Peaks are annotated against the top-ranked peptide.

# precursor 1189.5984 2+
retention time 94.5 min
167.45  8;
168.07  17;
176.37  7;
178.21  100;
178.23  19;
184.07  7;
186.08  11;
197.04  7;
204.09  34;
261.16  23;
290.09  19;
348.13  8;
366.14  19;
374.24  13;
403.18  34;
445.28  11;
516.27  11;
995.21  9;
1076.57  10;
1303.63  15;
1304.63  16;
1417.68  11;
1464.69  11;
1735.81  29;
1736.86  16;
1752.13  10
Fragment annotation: 403.18: b4, 261.16: y2, 1304.63: y11 M+1, 1303.63: y11, 374.24: y3, 516.27: b5, 445.28: y4
Matches: {"SSIDIKNGFISESQYTYALNK": "90%"}
Mods: none
Elemental formula: C106H164N26O36
Bond coverage: 6 of 20
Observed mass: 2377.182 Da

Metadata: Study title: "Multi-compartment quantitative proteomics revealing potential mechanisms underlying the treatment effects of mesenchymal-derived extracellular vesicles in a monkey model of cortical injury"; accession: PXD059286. The sample was taken from Macaca mulatta. Sample conditions: material: depleted plasma; health: cortical injury of primary motor cortex; time: 14 days after injury (before second infusion). Digestion: trypsin. Instrument: Orbitrap Fusion Lumos, HCD.